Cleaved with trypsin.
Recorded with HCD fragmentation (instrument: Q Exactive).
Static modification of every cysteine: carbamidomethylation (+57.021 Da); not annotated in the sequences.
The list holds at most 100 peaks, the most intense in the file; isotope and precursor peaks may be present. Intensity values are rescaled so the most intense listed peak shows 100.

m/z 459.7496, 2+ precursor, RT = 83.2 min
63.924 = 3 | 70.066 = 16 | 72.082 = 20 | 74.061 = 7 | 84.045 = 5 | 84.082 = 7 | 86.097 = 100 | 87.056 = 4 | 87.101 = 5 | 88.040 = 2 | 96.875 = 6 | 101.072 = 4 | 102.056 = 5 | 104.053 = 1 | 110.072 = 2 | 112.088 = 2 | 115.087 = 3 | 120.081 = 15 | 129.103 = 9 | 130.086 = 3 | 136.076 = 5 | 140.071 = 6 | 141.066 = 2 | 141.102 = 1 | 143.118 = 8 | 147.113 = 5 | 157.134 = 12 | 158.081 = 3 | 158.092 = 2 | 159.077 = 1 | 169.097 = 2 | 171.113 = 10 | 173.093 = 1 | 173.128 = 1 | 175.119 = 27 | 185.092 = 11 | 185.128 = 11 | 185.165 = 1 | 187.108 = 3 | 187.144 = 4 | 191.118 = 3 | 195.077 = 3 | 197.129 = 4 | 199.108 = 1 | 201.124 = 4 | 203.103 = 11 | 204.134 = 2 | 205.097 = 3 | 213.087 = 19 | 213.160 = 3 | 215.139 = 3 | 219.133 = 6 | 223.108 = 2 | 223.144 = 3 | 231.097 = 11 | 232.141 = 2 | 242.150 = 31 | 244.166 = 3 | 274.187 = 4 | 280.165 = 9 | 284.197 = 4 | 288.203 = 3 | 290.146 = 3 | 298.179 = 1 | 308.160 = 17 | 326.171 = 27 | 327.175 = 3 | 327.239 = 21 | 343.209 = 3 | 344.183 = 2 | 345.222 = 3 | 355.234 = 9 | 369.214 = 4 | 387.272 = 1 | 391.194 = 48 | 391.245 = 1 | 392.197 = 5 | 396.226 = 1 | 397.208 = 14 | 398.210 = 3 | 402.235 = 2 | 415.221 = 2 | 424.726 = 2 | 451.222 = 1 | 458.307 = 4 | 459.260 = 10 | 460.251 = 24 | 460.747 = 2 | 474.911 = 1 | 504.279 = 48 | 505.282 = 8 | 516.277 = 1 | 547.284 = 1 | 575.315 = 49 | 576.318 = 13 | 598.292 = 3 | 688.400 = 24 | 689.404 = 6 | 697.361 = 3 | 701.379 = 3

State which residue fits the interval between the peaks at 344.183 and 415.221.
Difference 71.038, in line with alanine (A) (residue mass 71.037).

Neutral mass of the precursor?
M = (m/z − 1.00728) × 2 = 917.485 Da.

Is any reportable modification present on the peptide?
No, none.

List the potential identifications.
ETLAITDR
How sure: secure, 99%
Other candidates: n/a

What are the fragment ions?
* 74.061 = imm(T)
* 84.045 = imm(E-H2O)
* 86.097 = imm(L/I)
* 87.101 = imm(L/I)+i
* 88.040 = imm(D)
* 102.056 = a1
* 112.088 = imm(R-NH3)
* 157.134 = internal LA-CO
* 158.092 = y1-NH3
* 175.119 = y1
* 185.128 = internal LA
* 187.144 = internal TL-CO
* 197.129 = internal TL-H2O
* 203.103 = a2
* 213.087 = b2-H2O
* 215.139 = internal TL
* 231.097 = b2
* 290.146 = y2
* 326.171 = b3-H2O
* 327.175 = b3-H2O+i
* 344.183 = b3
* 391.194 = y3
* 392.197 = y3+i
* 397.208 = b4-H2O
* 398.210 = b4-H2O+i
* 415.221 = b4
* 504.279 = y4
* 505.282 = y4+i
* 575.315 = y5
* 576.318 = y5+i
* 688.400 = y6
* 689.404 = y6+i

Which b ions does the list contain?
b2, b3 and b4.

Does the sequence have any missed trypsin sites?
Missed cleavages: none.

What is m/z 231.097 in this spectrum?
The annotation at m/z 231.097 is b2, which stands for the first 2 residues (ET), charge 1+.

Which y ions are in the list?
y1, y2, y3, y4, y5 and y6.